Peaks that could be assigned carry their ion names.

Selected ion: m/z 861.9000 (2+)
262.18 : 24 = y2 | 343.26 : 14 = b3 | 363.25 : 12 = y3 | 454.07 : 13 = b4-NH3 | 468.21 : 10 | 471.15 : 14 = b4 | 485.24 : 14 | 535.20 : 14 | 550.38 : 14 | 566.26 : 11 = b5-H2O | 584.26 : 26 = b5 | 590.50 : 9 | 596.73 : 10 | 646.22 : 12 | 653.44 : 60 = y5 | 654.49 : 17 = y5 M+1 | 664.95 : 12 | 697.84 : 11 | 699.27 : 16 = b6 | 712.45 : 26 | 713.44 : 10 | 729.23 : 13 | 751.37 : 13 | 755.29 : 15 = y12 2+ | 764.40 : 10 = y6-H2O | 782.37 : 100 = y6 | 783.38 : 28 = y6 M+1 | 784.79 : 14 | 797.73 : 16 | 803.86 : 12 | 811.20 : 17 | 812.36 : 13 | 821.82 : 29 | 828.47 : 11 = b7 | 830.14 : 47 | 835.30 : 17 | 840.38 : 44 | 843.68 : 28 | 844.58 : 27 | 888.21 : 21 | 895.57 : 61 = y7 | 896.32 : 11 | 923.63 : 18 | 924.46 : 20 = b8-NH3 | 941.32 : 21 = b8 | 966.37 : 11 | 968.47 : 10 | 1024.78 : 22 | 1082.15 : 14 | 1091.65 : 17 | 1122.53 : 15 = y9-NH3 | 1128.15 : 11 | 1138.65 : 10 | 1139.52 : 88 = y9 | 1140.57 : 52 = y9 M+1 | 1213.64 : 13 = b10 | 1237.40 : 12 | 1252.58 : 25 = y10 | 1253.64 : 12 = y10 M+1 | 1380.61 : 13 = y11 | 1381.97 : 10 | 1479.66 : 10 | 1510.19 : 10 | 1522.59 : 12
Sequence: VNEQIDEIEE[Methyl]M[Oxidation]TSR, highly likely
Calculated mass: 1721.7778 Da
Share of listed intensity explained: 52%
Cleavages seen: 11 of 13
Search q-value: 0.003

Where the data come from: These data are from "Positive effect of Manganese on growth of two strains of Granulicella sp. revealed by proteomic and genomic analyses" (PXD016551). Sampled organism(s): Granulicella sp. Sample details: strain: WH15; genome: CP042596; material: cells (cytosolic protein extract); time: day 4 of growth; medium: PSYL5 medium. Proteins were cut into peptides with trypsin. Instrument: LTQ Orbitrap Velos; fragmentation: CID. Fragment tolerance: 0.5 m/z.